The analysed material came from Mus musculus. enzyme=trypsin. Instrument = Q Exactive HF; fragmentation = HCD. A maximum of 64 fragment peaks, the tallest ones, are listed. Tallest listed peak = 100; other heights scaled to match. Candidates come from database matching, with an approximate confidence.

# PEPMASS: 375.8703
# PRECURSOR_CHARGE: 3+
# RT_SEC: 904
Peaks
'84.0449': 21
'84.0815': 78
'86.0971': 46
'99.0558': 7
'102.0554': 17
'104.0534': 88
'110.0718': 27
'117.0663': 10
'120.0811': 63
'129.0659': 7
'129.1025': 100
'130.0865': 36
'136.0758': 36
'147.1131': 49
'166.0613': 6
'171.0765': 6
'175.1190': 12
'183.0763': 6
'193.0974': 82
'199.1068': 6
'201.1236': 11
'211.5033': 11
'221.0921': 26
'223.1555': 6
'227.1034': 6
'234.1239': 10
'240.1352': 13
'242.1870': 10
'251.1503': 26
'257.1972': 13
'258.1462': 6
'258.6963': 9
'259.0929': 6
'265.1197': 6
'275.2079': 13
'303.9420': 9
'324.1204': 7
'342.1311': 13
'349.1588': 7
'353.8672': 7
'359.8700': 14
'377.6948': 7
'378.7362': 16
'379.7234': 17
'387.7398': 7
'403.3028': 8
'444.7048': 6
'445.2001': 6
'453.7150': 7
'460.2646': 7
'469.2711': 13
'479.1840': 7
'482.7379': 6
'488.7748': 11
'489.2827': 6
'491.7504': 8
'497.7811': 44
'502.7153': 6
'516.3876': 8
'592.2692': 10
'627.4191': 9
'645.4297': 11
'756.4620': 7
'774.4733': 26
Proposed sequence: MGYEELKKK, 99%
Mods: none | Elemental formula: C50H84N12O15S | Explained intensity: 57% | Bonds covered: 8 of 8 | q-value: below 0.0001 | From protein: Nebulin (Neb, A0A571BF58) | Species: Mus musculus | Neutral mass: 1124.589 Da
Labelled peaks: imm(E-H2O) 84.04 | imm(K-NH3) 84.08 | imm(L/I) 86.10 | imm(E) 102.06 | imm(M) 104.05 | y1-H2O 129.10 | y1-NH3 130.09 | imm(Y) 136.08 | y1 147.11 | y2-H2O 257.20 | y4 2+ 258.70 | y2 275.21 | y6-H2O 2+ 378.74 | y6 2+ 387.74 | y3 403.30 | y7-H2O 2+ 460.26 | y7 2+ 469.27 | y8-H2O 2+ 488.77 | y8 2+ 497.78 | y4 516.39 | y5-H2O 627.42 | y5 645.43 | y6-H2O 756.46 | y6 774.47